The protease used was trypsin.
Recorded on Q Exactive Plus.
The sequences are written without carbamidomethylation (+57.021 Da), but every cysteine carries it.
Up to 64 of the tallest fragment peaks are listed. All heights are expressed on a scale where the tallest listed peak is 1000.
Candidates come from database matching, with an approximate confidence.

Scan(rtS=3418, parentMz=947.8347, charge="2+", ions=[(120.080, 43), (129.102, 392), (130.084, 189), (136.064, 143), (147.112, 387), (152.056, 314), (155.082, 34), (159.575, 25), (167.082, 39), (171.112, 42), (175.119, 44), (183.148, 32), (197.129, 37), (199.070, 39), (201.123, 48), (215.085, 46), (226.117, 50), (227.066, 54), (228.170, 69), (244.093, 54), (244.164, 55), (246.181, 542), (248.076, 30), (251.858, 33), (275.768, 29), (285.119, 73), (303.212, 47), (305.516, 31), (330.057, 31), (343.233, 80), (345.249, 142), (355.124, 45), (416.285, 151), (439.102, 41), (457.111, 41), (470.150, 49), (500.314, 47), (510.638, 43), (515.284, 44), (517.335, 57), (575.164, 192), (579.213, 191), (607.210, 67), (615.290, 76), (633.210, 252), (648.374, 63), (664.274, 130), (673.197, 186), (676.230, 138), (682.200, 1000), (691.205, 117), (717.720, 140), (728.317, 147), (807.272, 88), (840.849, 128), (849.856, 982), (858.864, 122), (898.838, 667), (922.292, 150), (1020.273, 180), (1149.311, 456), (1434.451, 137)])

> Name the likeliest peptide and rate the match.
- [+42.0106]-S[+79.9663]DQDHS[+79.9663]MDEMTAVVK | 0.99

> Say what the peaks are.
147.112: y1, 246.181: y2, 345.249: y3, 416.285: y4, 517.335: y5, 648.374: y6, 664.274: y11 2+, 129.102: y1-H2O, 130.084: y1-NH3, 228.170: y2-H2O, 615.290: y11-H3PO4 2+, 227.066: b2-H3PO4, 355.124: b3-H3PO4, 470.150: b4-H3PO4, 607.210: b5-H3PO4, 1020.273: b8-H3PO4, 510.638: b8-H3PO4 2+, 1149.311: b9-H3PO4, 575.164: b9-H3PO4 2+, 691.205: b11-H3PO4 2+, 898.838: precursor-H3PO4 2+

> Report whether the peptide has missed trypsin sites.
None were missed.

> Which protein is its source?
Transcription factor Sp1 (SP1, P08047), residues 2 to 16.